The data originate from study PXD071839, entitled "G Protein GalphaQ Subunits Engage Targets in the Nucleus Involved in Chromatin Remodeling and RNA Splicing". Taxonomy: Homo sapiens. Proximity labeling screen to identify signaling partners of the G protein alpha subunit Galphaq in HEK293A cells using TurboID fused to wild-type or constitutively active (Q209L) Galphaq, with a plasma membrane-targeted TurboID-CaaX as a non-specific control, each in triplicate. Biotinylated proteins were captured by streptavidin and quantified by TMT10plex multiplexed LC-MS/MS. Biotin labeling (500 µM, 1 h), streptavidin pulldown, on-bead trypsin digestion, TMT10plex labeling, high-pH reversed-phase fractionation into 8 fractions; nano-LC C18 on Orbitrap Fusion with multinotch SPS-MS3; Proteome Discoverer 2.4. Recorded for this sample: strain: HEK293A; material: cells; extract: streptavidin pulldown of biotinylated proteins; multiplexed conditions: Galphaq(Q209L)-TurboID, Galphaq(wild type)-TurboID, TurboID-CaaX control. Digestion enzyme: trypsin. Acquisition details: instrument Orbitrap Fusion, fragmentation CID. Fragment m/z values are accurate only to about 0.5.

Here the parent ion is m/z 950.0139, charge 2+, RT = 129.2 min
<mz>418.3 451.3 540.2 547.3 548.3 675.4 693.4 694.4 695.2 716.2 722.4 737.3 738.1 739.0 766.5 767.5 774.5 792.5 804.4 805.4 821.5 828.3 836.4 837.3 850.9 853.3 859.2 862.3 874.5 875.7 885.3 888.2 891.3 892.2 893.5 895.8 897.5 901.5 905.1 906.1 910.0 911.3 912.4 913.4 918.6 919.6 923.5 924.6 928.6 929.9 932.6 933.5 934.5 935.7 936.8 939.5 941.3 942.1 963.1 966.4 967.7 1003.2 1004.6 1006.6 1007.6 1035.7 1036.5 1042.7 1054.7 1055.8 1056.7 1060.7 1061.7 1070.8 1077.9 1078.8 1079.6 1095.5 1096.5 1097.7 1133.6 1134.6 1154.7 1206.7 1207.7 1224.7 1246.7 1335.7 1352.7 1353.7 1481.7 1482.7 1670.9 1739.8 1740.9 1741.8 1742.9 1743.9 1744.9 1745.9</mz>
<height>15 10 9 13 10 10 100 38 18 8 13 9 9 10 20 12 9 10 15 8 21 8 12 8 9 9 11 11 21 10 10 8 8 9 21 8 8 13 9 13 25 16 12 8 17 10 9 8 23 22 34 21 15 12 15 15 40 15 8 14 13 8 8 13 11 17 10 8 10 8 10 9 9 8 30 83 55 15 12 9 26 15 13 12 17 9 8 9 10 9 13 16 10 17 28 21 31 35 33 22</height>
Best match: [TMTpro]-LEQEEAELLTYTR
Confidence: 0.99
Other contenders: none
Modifications: a TMTpro tag on the N-terminus
Formula: C77[13C]7H136N18[15N]2O29
Error: +9.2 ppm
Explained intensity: 18%
Backbone bonds with an ion: 9 of 12
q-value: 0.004
From protein: E1A-binding protein p400 (EP400, Q96L91)
Neutral mass: 1898.013 Da
Order not shown by the fragments: T10-R13
Interpreted peaks:
b_1+ 418.3
y_4+ 540.2
b_2+ 547.3
b_3+ 675.4
y_6+ 766.5
y_6+ iso1 767.5
b_4+ 804.4
b_4+ iso1 805.4
p-H2O++ 941.3
y_8+ 966.4
b_6+ 1004.6
y_9+ 1095.5
y_9+ iso1 1096.5
b_7+ 1133.6
b_7+ iso1 1134.6
y_10+ 1224.7
b_8+ 1246.7
y_11+ 1352.7
y_11+ iso1 1353.7
y_12+ 1481.7